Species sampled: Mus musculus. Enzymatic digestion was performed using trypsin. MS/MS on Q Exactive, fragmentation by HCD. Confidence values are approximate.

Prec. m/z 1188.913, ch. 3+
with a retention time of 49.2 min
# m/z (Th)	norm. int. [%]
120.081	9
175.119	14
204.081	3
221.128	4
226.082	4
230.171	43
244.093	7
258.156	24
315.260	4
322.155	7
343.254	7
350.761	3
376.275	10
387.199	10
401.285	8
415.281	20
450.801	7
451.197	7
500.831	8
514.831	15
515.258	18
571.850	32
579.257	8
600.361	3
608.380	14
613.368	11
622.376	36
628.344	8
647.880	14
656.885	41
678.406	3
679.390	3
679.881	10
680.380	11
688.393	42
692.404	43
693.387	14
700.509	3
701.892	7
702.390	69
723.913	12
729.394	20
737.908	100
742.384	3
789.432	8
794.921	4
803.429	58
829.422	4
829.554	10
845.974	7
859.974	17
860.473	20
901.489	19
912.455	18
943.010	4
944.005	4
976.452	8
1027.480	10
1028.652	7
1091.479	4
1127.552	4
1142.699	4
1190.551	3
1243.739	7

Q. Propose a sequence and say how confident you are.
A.
#1 (+229.16)-LK(+229.16)EAQNTC(+57.02)AMLTTFNEVDM(+15.99)SNIQEM(+15.99)R [99%]

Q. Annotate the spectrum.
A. 120.081 (imm(F)), 175.119 (y1), 226.082 (internal NE-18), 230.171 (whole tag), 244.093 (internal NE), 258.156 (y2-64), 315.260 (a1), 322.155 (y2), 343.254 (b1), 350.761 (b2^2+), 387.199 (y3-64), 415.281 (b3^2+), 450.801 (b4^2+), 451.197 (y3), 514.831 (b5^2+), 515.258 (y4-64), 571.850 (b6^2+), 579.257 (y4), 613.368 (b7-18^2+), 622.376 (b7^2+), 628.344 (y5-64), 693.387 (b8-18^2+), 700.509 (b2), 702.390 (b8^2+), 729.394 (b9-17^2+), 737.908 (b9^2+), 742.384 (y6-64), 794.921 (b10-17^2+), 803.429 (b10^2+), 829.422 (y7-64), 829.554 (b3), 859.974 (b11^2+), 860.473 (b11^2+ isotope), 901.489 (b12-18^2+), 976.452 (y8-64), 1028.652 (b5), 1091.479 (y9-64), 1142.699 (b6), 1190.551 (y10-64), 1243.739 (b7)

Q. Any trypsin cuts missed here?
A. 1; cleavage was missed after K2.

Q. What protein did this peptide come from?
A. Dihydrolipoyllysine-residue succinyltransferase component of 2-oxoglutarate dehydrogenase complex, mitochondrial (Dlst, Q9D2G2), residues 239 to 264.